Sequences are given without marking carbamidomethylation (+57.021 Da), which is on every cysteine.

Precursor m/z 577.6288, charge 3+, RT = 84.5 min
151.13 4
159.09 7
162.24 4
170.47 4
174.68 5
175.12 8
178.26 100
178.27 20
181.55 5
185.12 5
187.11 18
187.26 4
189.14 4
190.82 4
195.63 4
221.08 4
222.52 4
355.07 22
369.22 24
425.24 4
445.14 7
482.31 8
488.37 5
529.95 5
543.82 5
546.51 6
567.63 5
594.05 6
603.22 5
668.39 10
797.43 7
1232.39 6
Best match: DVSDTVAFVEWIPPR, probability 0.90
Modifications: none
Formula: C80H119N19O24
Calculated monoisotopic mass: 1729.8675 Da
Precursor mass error: -1.7 ppm
Cleavages seen: 5 of 14
Protein: Tenascin-R (TNR, A0A096NDK5)
Position in protein: 514-528
Measured neutral mass: 1729.865 Da
Fragment ions:
mz,ion
159.09,W immonium
175.12,y1
185.12,y3²⁺
187.11,a2
369.22,y3
482.31,y4
668.39,y5
797.43,y6

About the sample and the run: Sample conditions: organism: Papio (baboon). enzyme=trypsin. The fragmentation method was HCD, and the measurements were made on Orbitrap Fusion Lumos.